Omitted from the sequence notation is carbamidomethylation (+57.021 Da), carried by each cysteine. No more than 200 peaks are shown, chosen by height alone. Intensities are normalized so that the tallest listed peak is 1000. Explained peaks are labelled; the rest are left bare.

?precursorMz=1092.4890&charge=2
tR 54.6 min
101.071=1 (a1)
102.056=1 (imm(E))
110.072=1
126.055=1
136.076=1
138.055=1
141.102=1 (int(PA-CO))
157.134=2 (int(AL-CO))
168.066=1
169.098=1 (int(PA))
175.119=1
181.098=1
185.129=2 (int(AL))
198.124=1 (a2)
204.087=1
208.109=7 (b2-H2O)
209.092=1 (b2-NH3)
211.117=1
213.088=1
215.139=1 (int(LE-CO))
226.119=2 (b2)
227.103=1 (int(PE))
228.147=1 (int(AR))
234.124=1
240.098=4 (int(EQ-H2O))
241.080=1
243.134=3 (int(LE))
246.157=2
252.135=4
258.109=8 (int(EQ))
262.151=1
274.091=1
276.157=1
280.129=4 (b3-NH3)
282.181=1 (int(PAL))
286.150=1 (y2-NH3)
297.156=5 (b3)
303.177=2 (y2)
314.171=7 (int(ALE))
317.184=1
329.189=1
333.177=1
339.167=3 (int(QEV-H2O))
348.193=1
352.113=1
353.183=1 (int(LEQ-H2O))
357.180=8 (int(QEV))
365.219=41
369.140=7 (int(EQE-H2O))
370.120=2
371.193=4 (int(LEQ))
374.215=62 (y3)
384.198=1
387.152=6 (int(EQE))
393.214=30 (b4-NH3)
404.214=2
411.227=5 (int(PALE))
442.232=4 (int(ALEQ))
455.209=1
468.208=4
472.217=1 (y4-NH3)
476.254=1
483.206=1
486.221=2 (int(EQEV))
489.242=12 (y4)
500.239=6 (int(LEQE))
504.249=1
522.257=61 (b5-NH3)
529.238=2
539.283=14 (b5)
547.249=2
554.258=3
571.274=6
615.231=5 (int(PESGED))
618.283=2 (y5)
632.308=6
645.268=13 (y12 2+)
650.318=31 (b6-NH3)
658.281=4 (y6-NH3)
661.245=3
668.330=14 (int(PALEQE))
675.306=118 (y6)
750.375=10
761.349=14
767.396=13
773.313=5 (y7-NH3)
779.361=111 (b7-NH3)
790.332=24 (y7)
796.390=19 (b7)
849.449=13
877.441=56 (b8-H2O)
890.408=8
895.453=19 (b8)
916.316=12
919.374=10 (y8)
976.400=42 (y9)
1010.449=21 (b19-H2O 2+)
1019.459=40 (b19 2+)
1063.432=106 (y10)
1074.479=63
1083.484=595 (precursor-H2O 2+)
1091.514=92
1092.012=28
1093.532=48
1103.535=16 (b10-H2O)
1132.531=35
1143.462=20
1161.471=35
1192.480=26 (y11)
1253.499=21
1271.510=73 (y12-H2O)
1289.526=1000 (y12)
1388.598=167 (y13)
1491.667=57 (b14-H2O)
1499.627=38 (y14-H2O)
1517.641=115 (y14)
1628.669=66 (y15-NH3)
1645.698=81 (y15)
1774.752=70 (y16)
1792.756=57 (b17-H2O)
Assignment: QPALEQEVPESGEDGEDARQ 99%
Mods: none
Molecular formula: C88H138N26O39
Cleavages seen: 18 of 19
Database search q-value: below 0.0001
Species: Toxoplasma gondii
Measured neutral mass: 2182.963 Da
Order not shown by the fragments: Q1-P2

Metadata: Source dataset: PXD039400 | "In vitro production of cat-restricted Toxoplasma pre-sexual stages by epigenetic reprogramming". Species in the dataset: Homo sapiens and Toxoplasma gondii RH. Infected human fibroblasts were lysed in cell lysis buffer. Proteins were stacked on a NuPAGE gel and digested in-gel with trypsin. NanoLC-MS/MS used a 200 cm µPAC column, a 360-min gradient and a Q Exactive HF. The sample: strain: RH AP2XII-1 mAID / AP2XI-2 mAID; material: infected human foreskin fibroblast cells; genotype: AP2XII-1 and AP2XI-2 conditional double knockdown (auxin-inducible degron); treatment: indole-3-acetic acid (AP2 depletion); time: 48 h; medium: DMEM with 10% fetal bovine serum. The protease used was trypsin. Instrument of acquisition: Q Exactive HF.